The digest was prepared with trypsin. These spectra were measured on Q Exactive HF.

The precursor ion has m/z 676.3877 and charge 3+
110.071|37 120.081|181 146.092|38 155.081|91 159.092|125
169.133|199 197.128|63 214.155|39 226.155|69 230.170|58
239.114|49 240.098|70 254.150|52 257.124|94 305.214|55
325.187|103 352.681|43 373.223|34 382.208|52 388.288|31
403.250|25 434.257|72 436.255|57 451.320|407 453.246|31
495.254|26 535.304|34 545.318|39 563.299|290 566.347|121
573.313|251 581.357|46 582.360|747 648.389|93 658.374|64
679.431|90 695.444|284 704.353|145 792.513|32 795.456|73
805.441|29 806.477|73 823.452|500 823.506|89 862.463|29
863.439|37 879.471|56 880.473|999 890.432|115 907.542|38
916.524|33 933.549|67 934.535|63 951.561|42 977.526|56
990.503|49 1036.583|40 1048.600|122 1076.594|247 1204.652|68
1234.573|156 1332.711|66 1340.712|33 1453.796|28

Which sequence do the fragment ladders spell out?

Neutral mass 2026.141 Da (precursor m/z 676.3877, 3+).

The y series is read from the C-terminus and starts from water plus a proton (19.018):
y1 451.320: +432.302 = K(+304.21)
y2 582.360: +131.040 = M
y3 695.444: +113.084 = L/I
y4 823.506: +128.062 = Q
y5 951.561: +128.055 = Q
Last y ion to MH+: 1075.59 = an open gap

The b series goes from the N-terminus, and its starting value is a proton (1.007):
b1 434.257: +433.250 = E with the terminal +304.21
b2 563.299: +129.042 = E
b4 823.452: +260.153 = possibly F + L/I (order not shown)
b5 880.473: +57.021 = G
b6 977.526: +97.053 = P
b7 1076.594: +99.068 = V
b8 1204.652: +128.058 = Q
b9 1332.711: +128.059 = Q
Going from the last b ion to the whole peptide (MH+ minus water): 676.43 = an open gap

So far the sequence reads (+304.21)-EE[gap 260.153]GPVQQLMK(+304.21), with masses in place of the unread parts. Leu and Ile weigh the same, so both are written L.

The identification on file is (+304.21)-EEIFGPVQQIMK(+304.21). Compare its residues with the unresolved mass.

260.153 = IF (calculated 260.152)
Whole peptide: calculated 2026.142 Da, measured 2026.141.

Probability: 0.99
Fragment annotation: {"b5": 880.47, "y2": 582.36, "b4": 823.45, "y1": 451.32, "b2": 563.30, "y3": 695.44, "b7": 1076.59, "int(PV-CO)": 169.13, "Imm-F": 120.08, "a7": 1048.60, "int(PVQ)": 325.19, "int(QQ)": 257.12, "a3": 648.39, "int(GP)": 155.08, "y4": 823.51, "a4": 795.46, "y4-NH3": 806.48, "b1": 434.26, "b8": 1204.65, "b9": 1332.71, "b3-H2O": 658.37, "int(PV)": 197.13, "y5-NH3": 934.54, "b6": 977.53, "whole tag": 305.21, "int(GPV)": 254.15, "int(GPVQ)": 382.21, "y5": 951.56, "a2": 535.30, "int(PVQQ)": 453.25, "b4-H2O": 805.44, "b5-H2O": 862.46}
Likely also present: (+304.21)-MHMWVEDLLDK(+304.21), charge 3, m/z 675.70; its peaks: y2 566.35, b2 573.31, y3 679.43, b3 704.35, y4 792.51, b4 890.43, y5 907.54, y6 1036.58